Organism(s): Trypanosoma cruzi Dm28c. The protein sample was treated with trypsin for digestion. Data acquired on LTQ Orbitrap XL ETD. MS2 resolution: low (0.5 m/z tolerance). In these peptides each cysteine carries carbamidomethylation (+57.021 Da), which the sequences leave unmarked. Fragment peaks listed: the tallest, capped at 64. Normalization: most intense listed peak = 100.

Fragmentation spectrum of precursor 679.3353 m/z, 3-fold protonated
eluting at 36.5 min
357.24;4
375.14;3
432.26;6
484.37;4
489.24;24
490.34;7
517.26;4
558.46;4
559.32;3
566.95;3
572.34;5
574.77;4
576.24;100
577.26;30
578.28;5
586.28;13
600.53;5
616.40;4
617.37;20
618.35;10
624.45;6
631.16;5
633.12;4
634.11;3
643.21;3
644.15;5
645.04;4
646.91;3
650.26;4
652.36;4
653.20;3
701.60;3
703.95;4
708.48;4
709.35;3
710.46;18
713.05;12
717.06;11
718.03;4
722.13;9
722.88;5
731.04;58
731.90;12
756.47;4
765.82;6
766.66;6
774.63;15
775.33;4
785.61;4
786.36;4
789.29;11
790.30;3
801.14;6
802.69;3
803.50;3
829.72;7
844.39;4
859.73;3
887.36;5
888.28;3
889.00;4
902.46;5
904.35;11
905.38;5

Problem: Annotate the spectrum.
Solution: y8 = 576.24 | b13++ = 731.04 | y8 M+1 = 577.26 | y7 = 489.24 | b5 = 617.37 | y16++ = 710.46 | b14++ or y17++ = 774.63 | y11 = 904.35 | y10 = 789.29 | y7 M+1 = 490.34 | y6 = 432.26 | b8 = 902.46 | y11 M+1 = 905.38 | y10 M+1 = 790.30 | y5 = 375.14

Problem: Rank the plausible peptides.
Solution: FLKVEPSTTEDNVSGGGGGGK (very high)

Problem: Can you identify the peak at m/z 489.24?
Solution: m/z 489.24, ion y7, the last 7 residues (GGGGGGK), charge 1+.

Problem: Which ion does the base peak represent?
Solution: For m/z 576.24, the assignment is y8: the last 8 residues (SGGGGGGK), charge 1+.

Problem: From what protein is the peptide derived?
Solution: WW domain-containing protein (TCDM_04339, V5BQZ1), residues 978 to 998.